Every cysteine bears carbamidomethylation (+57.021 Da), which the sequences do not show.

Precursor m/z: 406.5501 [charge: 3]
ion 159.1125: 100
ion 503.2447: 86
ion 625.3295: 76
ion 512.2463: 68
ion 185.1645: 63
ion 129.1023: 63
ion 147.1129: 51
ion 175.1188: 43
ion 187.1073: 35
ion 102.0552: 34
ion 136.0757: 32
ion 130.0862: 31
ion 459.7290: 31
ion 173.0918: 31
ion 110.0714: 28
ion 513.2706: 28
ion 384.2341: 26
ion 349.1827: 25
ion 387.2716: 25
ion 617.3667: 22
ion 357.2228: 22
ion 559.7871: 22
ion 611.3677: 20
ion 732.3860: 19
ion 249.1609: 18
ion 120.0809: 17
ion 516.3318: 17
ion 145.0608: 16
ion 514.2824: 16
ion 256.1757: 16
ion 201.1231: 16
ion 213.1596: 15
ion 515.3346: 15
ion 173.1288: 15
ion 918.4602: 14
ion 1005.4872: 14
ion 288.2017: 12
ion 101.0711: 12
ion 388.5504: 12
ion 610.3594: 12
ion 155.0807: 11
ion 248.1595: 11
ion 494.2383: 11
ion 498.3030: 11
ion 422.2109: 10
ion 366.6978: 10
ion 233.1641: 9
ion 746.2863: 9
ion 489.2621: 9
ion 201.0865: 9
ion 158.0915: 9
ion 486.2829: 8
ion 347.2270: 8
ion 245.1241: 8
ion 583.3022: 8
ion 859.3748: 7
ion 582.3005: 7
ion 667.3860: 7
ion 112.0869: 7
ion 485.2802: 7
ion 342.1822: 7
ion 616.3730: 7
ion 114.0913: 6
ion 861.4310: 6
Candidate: VLSGEDKS[Formyl]NIK (0.85) / another sequence or form (0.15)
PTMs: formylation on S8 | Formula: C51H88N14O20 | Calculated mass: 1216.6299 Da | Precursor mass error: -1.2 ppm
Explained peaks:
m/z 147.1129: y1
m/z 489.2621: y4
m/z 617.3667: y5
m/z 732.3860: y6
m/z 366.6978: y6^2+
m/z 861.4310: y7
m/z 918.4602: y8
m/z 459.7290: y8^2+
m/z 1005.4872: y9
m/z 503.2447: y9^2+
m/z 559.7871: y10^2+
m/z 213.1596: b2
m/z 129.1023: y1-H2O
m/z 130.0862: y1-NH3
m/z 422.2109: y7-H2O^2+
m/z 494.2383: y9-H2O^2+
m/z 185.1645: a2
m/z 102.0552: imm E

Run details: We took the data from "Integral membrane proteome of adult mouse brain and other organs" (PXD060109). Sampled organism(s): Mus musculus. Sample conditions: genotype: wild type; material: spleen; extract: integral membrane fraction (carbonate-extracted); time: adult. The digesting enzyme was trypsin.